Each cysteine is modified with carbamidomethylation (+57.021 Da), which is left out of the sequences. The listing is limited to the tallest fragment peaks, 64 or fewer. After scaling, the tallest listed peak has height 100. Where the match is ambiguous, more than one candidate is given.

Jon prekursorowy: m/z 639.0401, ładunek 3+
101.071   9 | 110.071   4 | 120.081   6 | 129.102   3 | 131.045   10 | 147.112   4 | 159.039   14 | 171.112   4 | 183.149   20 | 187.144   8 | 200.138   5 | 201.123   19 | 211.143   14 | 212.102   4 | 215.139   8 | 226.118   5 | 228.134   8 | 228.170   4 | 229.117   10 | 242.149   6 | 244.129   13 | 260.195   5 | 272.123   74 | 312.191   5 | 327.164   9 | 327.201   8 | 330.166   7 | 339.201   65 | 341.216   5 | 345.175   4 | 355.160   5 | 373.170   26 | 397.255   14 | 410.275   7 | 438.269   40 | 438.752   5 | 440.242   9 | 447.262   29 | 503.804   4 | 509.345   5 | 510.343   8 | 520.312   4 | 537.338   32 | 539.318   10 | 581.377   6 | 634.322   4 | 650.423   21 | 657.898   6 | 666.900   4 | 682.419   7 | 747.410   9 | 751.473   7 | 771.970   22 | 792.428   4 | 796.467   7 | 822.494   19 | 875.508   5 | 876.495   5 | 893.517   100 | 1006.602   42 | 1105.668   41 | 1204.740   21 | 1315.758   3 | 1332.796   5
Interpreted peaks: [(147.112, "y1"), (260.195, "y2"), (397.255, "y3"), (510.343, "y4"), (581.377, "y5"), (682.419, "y6"), (796.467, "y7"), (893.517, "y8"), (447.262, "y8(2+)"), (1006.602, "y9"), (503.804, "y9(2+)"), (1105.668, "y10"), (1204.740, "y11"), (1332.796, "y12"), (666.900, "y12(2+)"), (771.970, "y14(2+)"), (822.494, "y15(2+)"), (159.039, "b1"), (272.123, "b2"), (373.170, "b3"), (129.102, "y1-H2O"), (875.508, "y8-H2O"), (876.495, "y8-NH3"), (438.752, "y8-NH3(2+)"), (1315.758, "y12-NH3"), (657.898, "y12-H2O(2+)"), (355.160, "b3-H2O"), (792.428, "b7-H2O"), (131.045, "a1"), (244.129, "a2"), (345.175, "a3"), (183.149, "int PL-CO"), (187.144, "int IT-CO"), (200.138, "int QV-CO"), (211.143, "int PL"), (212.102, "int PN"), (215.139, "int IT"), (228.134, "int QV"), (242.149, "int LQ"), (312.191, "int ITP"), (327.201, "int QVV"), (339.201, "int PLQ"), (341.216, "int LQV"), (438.269, "int PLQV"), (537.338, "int PLQVV"), (650.423, "int PLQVVL"), (101.071, "imm. Q"), (110.071, "imm. H")]
Call: (+43.01)-DITPLQVVLPNTALHLK
Probability: 99%
Mods: carbamylation on the N-terminus
Precursor error: +2.4 ppm
Source protein: Major vault protein (MVP, Q14764)
Protein positions: 108-124
Taxon: Homo sapiens
Precursor neutral mass: 1914.098 Da
Order not fixed by the main ion series: P4-L5

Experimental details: Organism: Homo sapiens. Sample conditions: material: primary fallopian tube epithelial cells. The sample was digested using trypsin. Frag. method: HCD.